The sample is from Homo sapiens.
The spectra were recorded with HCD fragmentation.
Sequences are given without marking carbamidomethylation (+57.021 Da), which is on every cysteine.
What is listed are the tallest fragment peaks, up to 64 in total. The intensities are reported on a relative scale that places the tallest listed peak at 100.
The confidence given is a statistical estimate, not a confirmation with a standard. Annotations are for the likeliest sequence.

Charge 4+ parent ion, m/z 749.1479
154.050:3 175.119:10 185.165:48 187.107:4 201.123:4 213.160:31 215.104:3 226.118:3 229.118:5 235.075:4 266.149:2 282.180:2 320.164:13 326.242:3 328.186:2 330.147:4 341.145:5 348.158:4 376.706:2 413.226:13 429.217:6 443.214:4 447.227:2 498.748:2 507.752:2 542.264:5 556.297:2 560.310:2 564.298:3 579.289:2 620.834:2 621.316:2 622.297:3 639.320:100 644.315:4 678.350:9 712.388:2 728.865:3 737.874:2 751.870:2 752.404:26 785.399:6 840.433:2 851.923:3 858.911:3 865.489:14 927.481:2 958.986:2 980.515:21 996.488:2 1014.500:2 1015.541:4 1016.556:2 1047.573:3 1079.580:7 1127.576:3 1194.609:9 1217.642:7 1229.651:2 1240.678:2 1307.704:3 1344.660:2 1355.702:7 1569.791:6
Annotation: y1+ +R 175.119; y3+ +TH 413.226; y4+ +E 542.264; y5+ +P 639.320; y5++ 320.164; y6+ +L 752.404; y6++ 376.706; y7+ +I 865.489; y8+ +D 980.515; y9+ +V 1079.580; y10+ +D 1194.609; y11+ +I 1307.704; y18++ 1047.573; y21++ +PQD 1217.642; b2+ +IV 213.160; b3+ +I 326.242; b5+ +SM[Oxidation] 560.310; y5-H2O+ 621.316; y5-NH3+ 622.297; a2+ 185.165; internal-VS 187.107; internal-IS 201.123; internal-DV 215.104; internal-PQ 226.118; internal-ID 229.118; internal-SM[Oxidation] 235.075; internal-IDV 328.186; internal-ISM[Oxidation]-H2O 330.147; internal-PQD 341.145; internal-ISM[Oxidation] 348.158; internal-IDVD 443.214; internal-VISM[Oxidation] 447.227; internal-PQDFR 644.315
Proposed sequence: IVISM[Oxidation]PQDFRPVSSIIDVDILPETHR
Estimated confidence: 0.99
PTMs: oxidation on M5
Calculated mass: 2992.5692 Da
Precursor mass error: -2.2 ppm
Intensity explained: 80%
Cleavages seen: 14 of 25
Protein: Partitioning defective 6 homolog beta (PARD6B, Q9BYG5)
Residues: 131-156
Taxon: Homo sapiens
Observed mass: 2992.562 Da
Order not shown by the fragments: I1-V2, S4-M5, P6-D8, F9-I15, T24-H25